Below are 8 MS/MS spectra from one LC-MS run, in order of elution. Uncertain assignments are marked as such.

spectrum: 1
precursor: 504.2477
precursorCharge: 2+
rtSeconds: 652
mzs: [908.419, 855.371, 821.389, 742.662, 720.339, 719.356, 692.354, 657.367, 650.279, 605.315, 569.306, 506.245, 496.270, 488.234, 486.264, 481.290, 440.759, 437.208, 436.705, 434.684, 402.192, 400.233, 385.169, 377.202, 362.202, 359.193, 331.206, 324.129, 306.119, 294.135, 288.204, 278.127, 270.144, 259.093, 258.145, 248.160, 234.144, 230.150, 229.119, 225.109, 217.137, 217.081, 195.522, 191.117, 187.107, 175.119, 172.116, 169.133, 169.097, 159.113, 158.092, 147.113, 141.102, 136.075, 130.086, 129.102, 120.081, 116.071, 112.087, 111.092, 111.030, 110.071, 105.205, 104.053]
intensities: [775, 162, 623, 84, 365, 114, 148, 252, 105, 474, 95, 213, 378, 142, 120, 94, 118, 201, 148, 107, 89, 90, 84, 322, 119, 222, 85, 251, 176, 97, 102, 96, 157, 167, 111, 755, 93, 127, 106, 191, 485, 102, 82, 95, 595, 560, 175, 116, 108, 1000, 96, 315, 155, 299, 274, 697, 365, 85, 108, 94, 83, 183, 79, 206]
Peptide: VSTAEVC[Carbamidomethyl]NK
Chance of being right: 85%
PTMs: carbamidomethylation on C7; Measured neutral mass: 1006.481 Da
Annotation: [(159.113, "a2"), (908.419, "y8"), (129.102, "y1-H2O"), (821.389, "y7"), (187.107, "b2"), (720.339, "y6"), (147.113, "y1"), (130.086, "y1-NH3"), (359.193, "b4"), (270.144, "b3-H2O"), (488.234, "b5"), (169.097, "b2-H2O"), (402.192, "y7-H2O^2")]

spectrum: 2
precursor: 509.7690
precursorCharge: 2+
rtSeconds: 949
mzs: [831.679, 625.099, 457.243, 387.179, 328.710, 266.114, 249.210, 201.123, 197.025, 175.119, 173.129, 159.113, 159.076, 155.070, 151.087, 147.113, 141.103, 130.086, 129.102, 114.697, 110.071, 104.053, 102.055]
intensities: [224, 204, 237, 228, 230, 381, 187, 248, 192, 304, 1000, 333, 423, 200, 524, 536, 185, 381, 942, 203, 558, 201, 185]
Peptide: no peptide assigned
Measured neutral mass: 1017.523 Da

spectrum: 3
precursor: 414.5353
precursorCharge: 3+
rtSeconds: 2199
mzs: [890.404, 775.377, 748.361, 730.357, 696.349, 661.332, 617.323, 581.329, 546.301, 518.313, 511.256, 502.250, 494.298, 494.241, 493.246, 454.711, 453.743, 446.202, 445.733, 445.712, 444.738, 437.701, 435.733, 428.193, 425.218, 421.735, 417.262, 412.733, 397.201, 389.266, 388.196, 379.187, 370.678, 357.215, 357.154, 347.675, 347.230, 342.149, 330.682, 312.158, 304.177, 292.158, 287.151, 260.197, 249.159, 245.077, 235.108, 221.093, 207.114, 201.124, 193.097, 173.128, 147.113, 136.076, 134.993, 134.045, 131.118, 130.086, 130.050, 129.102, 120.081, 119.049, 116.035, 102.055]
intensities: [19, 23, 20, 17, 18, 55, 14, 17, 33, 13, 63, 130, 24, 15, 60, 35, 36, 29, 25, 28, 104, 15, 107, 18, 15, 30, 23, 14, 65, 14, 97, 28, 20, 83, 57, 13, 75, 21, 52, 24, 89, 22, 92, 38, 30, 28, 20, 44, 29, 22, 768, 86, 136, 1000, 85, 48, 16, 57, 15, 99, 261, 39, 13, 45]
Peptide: unassigned
Measured neutral mass: 1240.584 Da
Seems to contain ions of: FRIEDSFSLK, charge 3, m/z 414.56; its peaks: y1 147.113, y2 260.197, b2 304.177, y3 347.230, b3 417.262, y4 494.298, b4 546.301, y5 581.329, b5 661.332, b6 748.361

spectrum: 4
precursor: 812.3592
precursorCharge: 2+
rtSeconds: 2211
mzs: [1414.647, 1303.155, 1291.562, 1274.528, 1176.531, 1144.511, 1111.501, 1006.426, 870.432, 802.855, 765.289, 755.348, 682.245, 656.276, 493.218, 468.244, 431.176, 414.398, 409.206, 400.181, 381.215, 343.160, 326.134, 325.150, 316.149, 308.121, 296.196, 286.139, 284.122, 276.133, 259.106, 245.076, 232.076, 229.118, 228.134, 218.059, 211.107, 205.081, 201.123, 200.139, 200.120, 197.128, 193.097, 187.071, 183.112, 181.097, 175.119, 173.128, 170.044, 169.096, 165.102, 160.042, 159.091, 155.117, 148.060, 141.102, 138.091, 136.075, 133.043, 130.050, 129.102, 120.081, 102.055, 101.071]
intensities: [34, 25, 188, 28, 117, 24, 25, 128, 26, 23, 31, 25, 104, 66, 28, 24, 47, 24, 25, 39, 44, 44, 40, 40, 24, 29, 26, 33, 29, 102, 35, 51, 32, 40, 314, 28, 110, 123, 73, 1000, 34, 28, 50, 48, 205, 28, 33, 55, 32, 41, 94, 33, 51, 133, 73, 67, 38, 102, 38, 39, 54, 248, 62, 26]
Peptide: no confident match
Measured neutral mass: 1622.704 Da

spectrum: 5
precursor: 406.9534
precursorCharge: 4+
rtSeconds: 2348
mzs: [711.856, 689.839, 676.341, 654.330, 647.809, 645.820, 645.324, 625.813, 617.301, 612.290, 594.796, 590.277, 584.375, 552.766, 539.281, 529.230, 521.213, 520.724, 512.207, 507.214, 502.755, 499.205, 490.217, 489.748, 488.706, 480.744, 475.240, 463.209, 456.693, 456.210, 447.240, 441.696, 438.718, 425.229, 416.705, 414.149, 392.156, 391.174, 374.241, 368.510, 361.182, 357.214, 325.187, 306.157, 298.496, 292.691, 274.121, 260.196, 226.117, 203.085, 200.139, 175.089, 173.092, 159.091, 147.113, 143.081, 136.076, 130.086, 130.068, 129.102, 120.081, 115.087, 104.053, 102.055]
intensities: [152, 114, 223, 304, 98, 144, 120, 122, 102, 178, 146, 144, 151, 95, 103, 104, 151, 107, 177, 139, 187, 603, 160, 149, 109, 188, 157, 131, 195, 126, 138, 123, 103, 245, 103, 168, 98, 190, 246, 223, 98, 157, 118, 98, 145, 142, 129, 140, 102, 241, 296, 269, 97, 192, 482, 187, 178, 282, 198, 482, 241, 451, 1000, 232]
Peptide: none found
Measured neutral mass: 1623.784 Da

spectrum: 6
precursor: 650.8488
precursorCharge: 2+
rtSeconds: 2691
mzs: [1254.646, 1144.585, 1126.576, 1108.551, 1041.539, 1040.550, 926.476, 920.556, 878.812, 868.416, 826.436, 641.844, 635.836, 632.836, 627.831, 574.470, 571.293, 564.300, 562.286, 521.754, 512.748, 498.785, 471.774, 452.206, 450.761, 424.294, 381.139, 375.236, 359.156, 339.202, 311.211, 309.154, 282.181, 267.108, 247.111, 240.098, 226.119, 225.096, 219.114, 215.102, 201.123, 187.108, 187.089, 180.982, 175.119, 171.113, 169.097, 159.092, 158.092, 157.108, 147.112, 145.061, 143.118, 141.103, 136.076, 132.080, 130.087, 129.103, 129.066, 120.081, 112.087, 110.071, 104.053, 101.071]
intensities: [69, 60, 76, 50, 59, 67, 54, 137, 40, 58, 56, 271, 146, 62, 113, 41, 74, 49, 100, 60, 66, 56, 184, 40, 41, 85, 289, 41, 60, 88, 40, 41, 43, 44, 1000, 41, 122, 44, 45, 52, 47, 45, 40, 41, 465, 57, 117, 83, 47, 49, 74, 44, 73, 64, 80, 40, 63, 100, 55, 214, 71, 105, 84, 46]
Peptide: no reliable match
Measured neutral mass: 1299.683 Da

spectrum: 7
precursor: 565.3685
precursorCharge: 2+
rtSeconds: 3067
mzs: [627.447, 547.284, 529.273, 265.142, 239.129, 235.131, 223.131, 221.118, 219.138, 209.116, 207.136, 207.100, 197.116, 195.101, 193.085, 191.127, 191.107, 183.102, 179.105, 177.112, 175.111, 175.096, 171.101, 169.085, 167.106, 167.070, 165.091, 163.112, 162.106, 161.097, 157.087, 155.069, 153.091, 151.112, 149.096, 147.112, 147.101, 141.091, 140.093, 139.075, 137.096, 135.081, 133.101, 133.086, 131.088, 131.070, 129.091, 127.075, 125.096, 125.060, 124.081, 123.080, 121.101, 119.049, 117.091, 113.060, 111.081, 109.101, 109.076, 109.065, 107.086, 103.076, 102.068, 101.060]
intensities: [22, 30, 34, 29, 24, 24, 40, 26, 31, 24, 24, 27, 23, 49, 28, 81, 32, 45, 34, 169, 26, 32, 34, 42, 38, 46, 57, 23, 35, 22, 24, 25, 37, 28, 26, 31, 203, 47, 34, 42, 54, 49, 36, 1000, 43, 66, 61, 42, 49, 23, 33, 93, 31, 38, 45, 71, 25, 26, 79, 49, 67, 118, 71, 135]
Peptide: unassigned
Measured neutral mass: 1128.722 Da

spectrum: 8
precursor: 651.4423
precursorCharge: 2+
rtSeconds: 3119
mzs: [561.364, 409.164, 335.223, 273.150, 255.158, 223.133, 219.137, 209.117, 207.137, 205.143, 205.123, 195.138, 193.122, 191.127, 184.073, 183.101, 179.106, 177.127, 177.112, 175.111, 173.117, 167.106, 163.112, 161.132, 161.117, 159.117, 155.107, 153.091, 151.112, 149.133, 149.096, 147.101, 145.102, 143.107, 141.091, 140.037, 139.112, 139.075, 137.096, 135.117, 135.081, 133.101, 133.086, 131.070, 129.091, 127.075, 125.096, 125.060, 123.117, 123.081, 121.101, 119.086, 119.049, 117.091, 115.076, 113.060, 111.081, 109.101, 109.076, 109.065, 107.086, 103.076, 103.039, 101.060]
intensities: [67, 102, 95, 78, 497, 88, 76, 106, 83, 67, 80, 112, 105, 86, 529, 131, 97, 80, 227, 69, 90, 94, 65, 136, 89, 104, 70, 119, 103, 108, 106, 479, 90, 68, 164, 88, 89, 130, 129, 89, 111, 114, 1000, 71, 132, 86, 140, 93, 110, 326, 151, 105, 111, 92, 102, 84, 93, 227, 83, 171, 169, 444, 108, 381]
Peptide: none found
Measured neutral mass: 1300.870 Da

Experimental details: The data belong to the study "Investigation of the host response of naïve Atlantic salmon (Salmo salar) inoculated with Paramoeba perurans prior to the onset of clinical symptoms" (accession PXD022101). Taxonomy: Salmo salar. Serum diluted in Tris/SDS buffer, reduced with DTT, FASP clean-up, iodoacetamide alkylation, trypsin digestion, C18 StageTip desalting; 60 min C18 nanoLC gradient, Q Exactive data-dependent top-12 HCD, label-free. The sample: material: blood serum. The enzyme used for digestion was trypsin. Fragmentation by HCD; spectra measured on Q Exactive.